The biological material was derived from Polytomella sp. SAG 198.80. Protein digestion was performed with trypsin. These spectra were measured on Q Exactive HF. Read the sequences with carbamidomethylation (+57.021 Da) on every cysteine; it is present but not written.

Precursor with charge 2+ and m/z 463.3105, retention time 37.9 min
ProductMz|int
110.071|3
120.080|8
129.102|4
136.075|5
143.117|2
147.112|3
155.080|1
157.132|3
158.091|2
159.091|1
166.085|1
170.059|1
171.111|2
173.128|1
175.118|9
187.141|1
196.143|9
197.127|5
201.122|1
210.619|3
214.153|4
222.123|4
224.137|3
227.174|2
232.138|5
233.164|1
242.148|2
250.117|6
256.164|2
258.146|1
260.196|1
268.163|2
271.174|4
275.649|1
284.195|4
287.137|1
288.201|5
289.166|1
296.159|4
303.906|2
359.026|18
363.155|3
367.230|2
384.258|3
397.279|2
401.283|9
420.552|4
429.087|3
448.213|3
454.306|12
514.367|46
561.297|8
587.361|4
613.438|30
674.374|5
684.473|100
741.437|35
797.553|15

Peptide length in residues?
Length: 8 residues.

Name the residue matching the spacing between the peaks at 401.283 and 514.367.
The difference is 113.084, which corresponds to leucine or isoleucine (L/I), residue mass 113.084.

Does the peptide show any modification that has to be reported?
Nope.

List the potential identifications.
#1 QLAVLLIR, 0.99

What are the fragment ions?
175.12: y_1, 288.20: y_2, 401.28: y_3, 514.37: y_4, 613.44: y_5, 684.47: y_6, 797.55: y_7, 242.15: b_2, 158.09: y_1-NH3, 271.17: y_2-NH3, 384.26: y_3-NH3, 224.14: b_2-H2O, 296.16: b_3-NH3, 214.15: a_2, 454.31: prec-H2O++, 143.12: int AV-CO, 171.11: int AV, 227.17: int LL, 284.20: int LAV, 397.28: int LAVL

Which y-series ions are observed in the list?
y1, y2, y3, y4, y5, y6 and y7.

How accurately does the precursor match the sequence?
The theoretical value, m/z 463.3133, yields a relative error of -6.0 ppm.

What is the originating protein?
Uncharacterized protein (PPAR00522_LOCUS20877, A0A7S0YSF8, Polytomella parva), residues 147 to 154.

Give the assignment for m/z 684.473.
The peak at m/z 684.473 is assigned to y_6, which represents the last 6 residues (AVLLIR), charge 1+.